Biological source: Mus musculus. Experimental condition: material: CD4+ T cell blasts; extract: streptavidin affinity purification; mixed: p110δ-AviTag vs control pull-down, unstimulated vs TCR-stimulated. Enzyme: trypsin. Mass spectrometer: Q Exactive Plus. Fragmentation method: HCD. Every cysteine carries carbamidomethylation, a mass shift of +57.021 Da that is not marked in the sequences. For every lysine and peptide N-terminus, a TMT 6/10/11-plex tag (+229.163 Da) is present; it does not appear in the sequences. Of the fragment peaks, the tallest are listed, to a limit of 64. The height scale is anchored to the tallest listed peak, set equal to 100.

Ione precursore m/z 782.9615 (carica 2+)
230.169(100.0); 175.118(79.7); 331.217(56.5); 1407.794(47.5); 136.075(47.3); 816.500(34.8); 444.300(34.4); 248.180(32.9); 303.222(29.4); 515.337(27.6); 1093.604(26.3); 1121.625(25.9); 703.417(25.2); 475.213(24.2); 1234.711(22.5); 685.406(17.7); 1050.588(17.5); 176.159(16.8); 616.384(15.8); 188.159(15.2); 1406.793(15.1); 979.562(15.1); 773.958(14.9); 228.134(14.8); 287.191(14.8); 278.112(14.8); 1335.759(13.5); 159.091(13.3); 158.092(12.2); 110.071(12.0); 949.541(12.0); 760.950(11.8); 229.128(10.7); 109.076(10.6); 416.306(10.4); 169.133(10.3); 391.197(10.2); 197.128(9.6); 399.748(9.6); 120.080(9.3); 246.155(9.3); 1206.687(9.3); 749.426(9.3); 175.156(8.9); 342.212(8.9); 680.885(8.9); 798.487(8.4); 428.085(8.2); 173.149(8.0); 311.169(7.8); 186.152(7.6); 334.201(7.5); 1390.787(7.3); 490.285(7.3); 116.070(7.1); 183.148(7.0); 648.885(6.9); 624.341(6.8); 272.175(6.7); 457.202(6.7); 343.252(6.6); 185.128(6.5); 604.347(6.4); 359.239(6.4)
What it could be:
  TLATSLYNLLAR | very strong
Calculated mass: 1563.9187 Da; Precursor error: -6.6 ppm; Matched intensity: 65%; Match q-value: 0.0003; Observed mass: 1563.908 Da; Order not fixed by the main ion series: none
Ions assigned:
| m/z | ion |
|---|---|
| 136.075 | imm Y |
| 158.092 | y1-NH3 |
| 175.118 | y1 |
| 185.128 | int(LA) |
| 228.134 | int(NL) |
| 229.128 | y2-NH3 |
| 230.169 | whole tag |
| 246.155 | y2 |
| 278.112 | int(YN) |
| 303.222 | a1 |
| 331.217 | b1 |
| 342.212 | y3-NH3 |
| 359.239 | y3 |
| 391.197 | int(LYN) |
| 416.306 | a2 |
| 444.300 | b2 |
| 515.337 | b3 |
| 616.384 | b4 |
| 685.406 | b5-H2O |
| 703.417 | b5 |
| 749.426 | y6 |
| 773.958 | precursor-H2O++ |
| 798.487 | b6-H2O |
| 816.500 | b6 |
| 949.541 | y8 |
| 979.562 | b7 |
| 1050.588 | y9 |
| 1093.604 | b8 |
| 1121.625 | y10 |
| 1206.687 | b9 |
| 1234.711 | y11 |